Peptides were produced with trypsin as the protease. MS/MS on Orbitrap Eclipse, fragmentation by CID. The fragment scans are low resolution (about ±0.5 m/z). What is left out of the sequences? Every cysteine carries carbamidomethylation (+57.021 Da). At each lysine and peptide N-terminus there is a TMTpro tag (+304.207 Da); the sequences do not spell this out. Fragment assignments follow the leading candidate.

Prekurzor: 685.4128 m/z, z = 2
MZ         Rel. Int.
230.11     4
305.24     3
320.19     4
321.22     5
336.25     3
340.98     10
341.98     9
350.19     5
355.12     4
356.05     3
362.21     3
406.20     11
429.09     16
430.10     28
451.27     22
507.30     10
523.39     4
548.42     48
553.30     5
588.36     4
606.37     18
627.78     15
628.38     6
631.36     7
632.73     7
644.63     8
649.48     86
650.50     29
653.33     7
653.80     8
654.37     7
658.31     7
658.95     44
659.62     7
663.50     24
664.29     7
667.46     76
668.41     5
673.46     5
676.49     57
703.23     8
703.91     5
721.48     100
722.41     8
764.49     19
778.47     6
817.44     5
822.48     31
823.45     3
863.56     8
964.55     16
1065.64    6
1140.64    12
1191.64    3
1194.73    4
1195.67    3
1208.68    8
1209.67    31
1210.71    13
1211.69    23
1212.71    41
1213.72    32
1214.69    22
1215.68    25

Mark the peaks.
406.20 = b(1); 451.27 = y(1); 507.30 = b(2); 548.42 = y(2); 588.36 = b(3)-H2O; 606.37 = b(3); 631.36 = y(3)-H2O; 649.48 = y(3); 650.50 = y(3) isotope; 676.49 = p-H2O(2+); 721.48 = b(4); 722.41 = b(4) isotope; 764.49 = y(4); 822.48 = b(5); 823.45 = b(5) isotope; 863.56 = y(5); 964.55 = y(6)

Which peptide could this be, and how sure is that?
TTVDTPK - confident, 99%

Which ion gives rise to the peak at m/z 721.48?
At m/z 721.48 the ion is b(4), which denotes the first 4 residues (TTVD), charge 1+.

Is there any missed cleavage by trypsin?
No missed cleavages.